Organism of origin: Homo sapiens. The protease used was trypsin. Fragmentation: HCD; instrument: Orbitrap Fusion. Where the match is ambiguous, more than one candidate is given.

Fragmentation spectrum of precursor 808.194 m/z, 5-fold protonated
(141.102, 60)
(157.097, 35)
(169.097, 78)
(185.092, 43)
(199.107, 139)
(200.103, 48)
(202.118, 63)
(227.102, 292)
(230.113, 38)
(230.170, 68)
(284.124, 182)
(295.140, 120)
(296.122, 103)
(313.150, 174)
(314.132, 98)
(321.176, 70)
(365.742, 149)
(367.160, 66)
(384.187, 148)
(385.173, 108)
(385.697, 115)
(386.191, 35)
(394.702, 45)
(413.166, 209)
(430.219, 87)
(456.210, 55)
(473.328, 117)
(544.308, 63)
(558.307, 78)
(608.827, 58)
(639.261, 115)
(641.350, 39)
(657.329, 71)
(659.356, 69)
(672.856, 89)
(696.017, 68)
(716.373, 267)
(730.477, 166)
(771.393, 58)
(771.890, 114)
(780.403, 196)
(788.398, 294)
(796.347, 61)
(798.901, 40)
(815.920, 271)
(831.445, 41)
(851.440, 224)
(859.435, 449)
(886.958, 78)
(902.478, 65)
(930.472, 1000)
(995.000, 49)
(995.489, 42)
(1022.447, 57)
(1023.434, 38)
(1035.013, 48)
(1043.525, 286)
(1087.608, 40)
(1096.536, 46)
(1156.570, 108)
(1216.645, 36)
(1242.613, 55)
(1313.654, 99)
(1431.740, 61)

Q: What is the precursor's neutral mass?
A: 4035.934 Da, which is the difference m/z − 1.00728 multiplied by 5.

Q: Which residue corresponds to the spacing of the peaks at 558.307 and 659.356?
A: A gap of 101.049 fits threonine (T), residue mass 101.048.

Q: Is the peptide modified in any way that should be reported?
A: Yes, namely a TMT 6/10/11-plex tag on the N-terminus and a TMT 6/10/11-plex tag on K34.

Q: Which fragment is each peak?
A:
| m/z | ion |
|---|---|
| 141.102 | internal-AP-CO |
| 157.097 | internal-PS-CO |
| 169.097 | internal-AP |
| 185.092 | internal-PS |
| 199.107 | internal-EP-CO |
| 200.103 | internal-QA |
| 227.102 | internal-EP |
| 230.113 | internal-SAA |
| 230.170 | cleaved tag |
| 284.124 | internal-PAD |
| 295.140 | internal-PSQ-H2O |
| 296.122 | internal-PES-H2O |
| 313.150 | internal-PSQ |
| 314.132 | internal-PES |
| 365.742 | y4++ |
| 384.187 | internal-APSQ |
| 385.173 | internal-PESA |
| 413.166 | internal-PADE |
| 456.210 | internal-PESAA |
| 473.328 | y2+ |
| 544.308 | y7++ |
| 558.307 | b3+ |
| 608.827 | y8++ |
| 639.261 | internal-PADEPE |
| 641.350 | b4-H2O+ |
| 659.356 | b4+ |
| 672.856 | y9++ |
| 696.017 | y17+++ |
| 716.373 | y10++ |
| 730.477 | y4+ |
| 771.890 | y11-NH3++ |
| 780.403 | y11++ |
| 788.398 | b5+ |
| 815.920 | y12++ |
| 831.445 | a6+ |
| 851.440 | y13++ |
| 859.435 | b6+ |
| 886.958 | y14++ |
| 902.478 | a7+ |
| 930.472 | b7+ |
| 995.000 | y16++ |
| 1035.013 | y17-NH3++ |
| 1043.525 | y17++ |
| 1087.608 | y7+ |
| 1156.570 | y19++ |
| 1216.645 | y8+ |
| 1242.613 | b10+ |
| 1313.654 | b11+ |
| 1431.740 | y10+ |

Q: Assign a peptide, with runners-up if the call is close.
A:
#1 [TMT6plex]-AQETEAAPSQAPADEPEPESAAAQSQENQDTRPK[TMT6plex]: very strong